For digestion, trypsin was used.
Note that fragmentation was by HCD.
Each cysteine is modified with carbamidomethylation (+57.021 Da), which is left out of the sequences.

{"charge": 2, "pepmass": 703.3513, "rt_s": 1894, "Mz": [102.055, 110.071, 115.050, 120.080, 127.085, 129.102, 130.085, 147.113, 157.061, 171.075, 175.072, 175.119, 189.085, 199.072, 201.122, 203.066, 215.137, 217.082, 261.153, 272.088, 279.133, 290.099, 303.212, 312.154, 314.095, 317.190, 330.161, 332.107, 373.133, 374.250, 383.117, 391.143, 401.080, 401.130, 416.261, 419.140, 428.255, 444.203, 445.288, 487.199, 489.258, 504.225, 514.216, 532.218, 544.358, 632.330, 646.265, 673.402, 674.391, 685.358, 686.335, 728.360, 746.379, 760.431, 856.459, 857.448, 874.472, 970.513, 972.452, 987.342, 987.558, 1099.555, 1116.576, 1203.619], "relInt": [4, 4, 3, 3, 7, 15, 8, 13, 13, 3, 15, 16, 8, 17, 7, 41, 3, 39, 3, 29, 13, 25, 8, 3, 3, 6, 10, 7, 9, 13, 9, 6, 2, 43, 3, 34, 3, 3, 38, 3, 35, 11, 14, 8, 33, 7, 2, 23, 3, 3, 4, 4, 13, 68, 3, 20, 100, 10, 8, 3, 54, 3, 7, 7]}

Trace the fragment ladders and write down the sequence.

Since the precursor at m/z 703.3513 has charge 2+, its neutral mass is 1404.688 Da.

y series, read from the C-terminus, starting from water plus a proton (19.018):
y1 147.113: +128.095 = K
y2 303.212: +156.099 = R
y3 374.250: +71.038 = A
y4 445.288: +71.038 = A
y5 544.358: +99.070 = V
y6 673.402: +129.044 = E
y7 760.431: +87.029 = S
y8 874.472: +114.041 = N
y9 987.558: +113.086 = L/I
y11 1203.619: +216.061 = a mass that would fit D + T, or E + S
Last y -> MH+ (whole peptide): 202.08 = a mass that would fit A + M, or D + S, or T + T

b series read N-terminus first; origin at a proton (1.007):
b2 203.066: +202.059 = a mass that would fit A + M, or D + S
b3 290.099: +87.033 = S
b4 419.140: +129.041 = E
b5 532.218: +113.078 = L/I
b6 646.265: +114.047 = N

Sequence with mass gaps: (202.059 Da)SELNSEVAARK. L = Leu or Ile.

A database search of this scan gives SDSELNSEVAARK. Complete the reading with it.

202.059 Da is SD, whose residues add up to 202.059.
Calculated mass 1404.684 Da; observed 1404.688 Da.

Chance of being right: 0.99
Fragment ions: 102.055: immonium E | 129.102: y1-18 | 130.085: y1-17 | 147.113: y1 | 175.072: a2 | 189.085: internal SE-28 | 199.072: internal SE-18 | 203.066: b2 | 217.082: internal SE | 272.088: b3-18 | 290.099: b3 | 303.212: y2 | 332.107: internal DSE | 374.250: y3 | 391.143: a4 | 401.130: b4-18 | 419.140: b4 | 428.255: y4-17 | 445.288: y4 | 514.216: b5-18 | 532.218: b5 | 544.358: y5 | 646.265: b6 | 673.402: y6 | 760.431: y7 | 856.459: y8-18 | 857.448: y8-17 | 874.472: y8 | 987.558: y9 | 1203.619: y11